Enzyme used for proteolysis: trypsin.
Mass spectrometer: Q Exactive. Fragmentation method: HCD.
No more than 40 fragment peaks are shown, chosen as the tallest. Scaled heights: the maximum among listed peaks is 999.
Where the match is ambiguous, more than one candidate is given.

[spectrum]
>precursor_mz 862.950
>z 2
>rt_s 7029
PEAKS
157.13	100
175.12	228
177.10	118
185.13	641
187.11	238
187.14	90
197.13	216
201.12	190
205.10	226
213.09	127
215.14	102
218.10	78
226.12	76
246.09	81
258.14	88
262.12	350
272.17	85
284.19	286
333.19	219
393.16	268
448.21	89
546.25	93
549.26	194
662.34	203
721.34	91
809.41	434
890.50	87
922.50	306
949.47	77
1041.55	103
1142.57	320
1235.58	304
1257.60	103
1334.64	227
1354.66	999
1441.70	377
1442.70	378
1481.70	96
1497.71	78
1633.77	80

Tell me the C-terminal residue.
Residue: arginine (R).

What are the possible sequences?
LAVSPDGYLFITSGER (confidence 0.99)

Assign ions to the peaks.
a2 157.13
y1 175.12
b2 185.13
int(VS) 187.11
int(IT-CO) 187.14
int(IT-H2O) 197.13
int(PD) 213.09
int(IT) 215.14
int(AVS) 258.14
b3 284.19
y4 448.21
y5 549.26
y6 662.34
y13^2+ 721.34
y7 809.41
y8 922.50
y10 1142.57
y11 1257.60
y12 1354.66
y13 1441.70
y13 13C 1442.70

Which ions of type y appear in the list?
y1, y4, y5, y6, y7, y8, y10, y11, y12 and y13.

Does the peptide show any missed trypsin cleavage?
It has none.

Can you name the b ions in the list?
b2 and b3.

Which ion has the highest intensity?
The ion observed at m/z 1354.66 is y12. It represents the last 12 residues (PDGYLFITSGER), charge 1+.